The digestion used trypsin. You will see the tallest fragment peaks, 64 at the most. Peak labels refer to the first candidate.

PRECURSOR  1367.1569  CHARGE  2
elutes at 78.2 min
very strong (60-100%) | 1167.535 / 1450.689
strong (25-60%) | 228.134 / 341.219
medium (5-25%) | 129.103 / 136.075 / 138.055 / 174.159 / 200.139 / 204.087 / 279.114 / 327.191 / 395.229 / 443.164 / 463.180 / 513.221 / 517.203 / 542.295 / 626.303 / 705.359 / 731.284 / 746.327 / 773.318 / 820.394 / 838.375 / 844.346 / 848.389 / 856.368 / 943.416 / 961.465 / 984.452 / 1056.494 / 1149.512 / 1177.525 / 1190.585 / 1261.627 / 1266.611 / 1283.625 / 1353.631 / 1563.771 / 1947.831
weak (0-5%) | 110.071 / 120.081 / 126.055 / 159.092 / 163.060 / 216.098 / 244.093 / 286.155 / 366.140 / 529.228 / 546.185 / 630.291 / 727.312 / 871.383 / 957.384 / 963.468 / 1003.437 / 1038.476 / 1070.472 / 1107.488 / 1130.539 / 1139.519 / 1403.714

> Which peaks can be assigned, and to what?
120.081 = Imm-F, 129.103 = y1-H2O, 136.075 = Imm-Y, 159.092 = Imm-W, 200.139 = a2, 228.134 = b2, 286.155 = VW internal, 341.219 = b3, 395.229 = y3, 463.180 = PSYD internal, 542.295 = y4, 546.185 = WEDD internal, 705.359 = y5, 773.318 = PSYDYF internal, 820.394 = y6, 1038.476 = b9-H2O, 1056.494 = b9, 1070.472 = y8, 1149.512 = y9-H2O, 1167.535 = y9, 1266.611 = y10, 1283.625 = b11, 1353.631 = y11, 1450.689 = y12, 1563.771 = y13

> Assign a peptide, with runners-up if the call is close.
INIVWEDDANLPSVPSYDYFTFK
Estimated confidence: 99%
Runners-up: none close

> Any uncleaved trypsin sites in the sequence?
No.

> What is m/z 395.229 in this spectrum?
The ion at m/z 395.229 is y3, corresponding to the last 3 residues (TFK), charge 1+.

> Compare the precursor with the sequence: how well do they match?
By calculation the m/z is 1367.1578, which means an error of -0.6 ppm.

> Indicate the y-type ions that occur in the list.
y3, y4, y5, y6, y8, y9, y10, y11, y12 and y13.